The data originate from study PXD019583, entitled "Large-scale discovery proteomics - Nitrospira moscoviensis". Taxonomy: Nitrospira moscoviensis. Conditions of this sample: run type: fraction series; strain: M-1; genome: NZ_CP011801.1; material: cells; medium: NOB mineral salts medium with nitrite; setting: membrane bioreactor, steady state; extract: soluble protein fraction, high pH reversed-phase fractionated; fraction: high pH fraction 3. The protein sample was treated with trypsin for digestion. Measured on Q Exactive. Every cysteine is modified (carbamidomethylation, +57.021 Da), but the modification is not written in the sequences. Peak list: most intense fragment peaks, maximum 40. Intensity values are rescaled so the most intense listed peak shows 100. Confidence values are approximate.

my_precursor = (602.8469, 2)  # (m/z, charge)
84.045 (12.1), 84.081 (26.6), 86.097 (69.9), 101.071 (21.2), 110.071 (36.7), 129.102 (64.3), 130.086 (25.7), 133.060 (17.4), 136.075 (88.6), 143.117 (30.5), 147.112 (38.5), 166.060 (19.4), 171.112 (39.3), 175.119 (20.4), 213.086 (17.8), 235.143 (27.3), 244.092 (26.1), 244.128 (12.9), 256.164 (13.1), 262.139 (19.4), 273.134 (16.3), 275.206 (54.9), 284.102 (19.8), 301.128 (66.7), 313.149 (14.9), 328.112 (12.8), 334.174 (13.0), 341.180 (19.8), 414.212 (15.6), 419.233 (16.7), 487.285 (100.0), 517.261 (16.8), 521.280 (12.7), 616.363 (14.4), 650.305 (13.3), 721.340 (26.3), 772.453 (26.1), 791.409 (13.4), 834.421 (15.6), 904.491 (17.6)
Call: VAYVK[Formyl]VQEIK
Assignment confidence: probable, 90%
PTMs: formylation on K5
Calculated monoisotopic mass: 1203.6863 Da
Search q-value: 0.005
From protein: Peroxiredoxin (bcp2, A0A0K2GIB3)
Location: 131-140
Peak identities:
imm(E-H2O)	84.045
imm(K-NH3)	84.081
imm(L/I)	86.097
imm(Q)	101.071
y1-H2O	129.102
y1-NH3	130.086
imm(Y)	136.075
a2	143.117
y1	147.112
b2	171.112
b3	334.174
b9-NH3 2+	521.280
y5	616.363
y6	772.453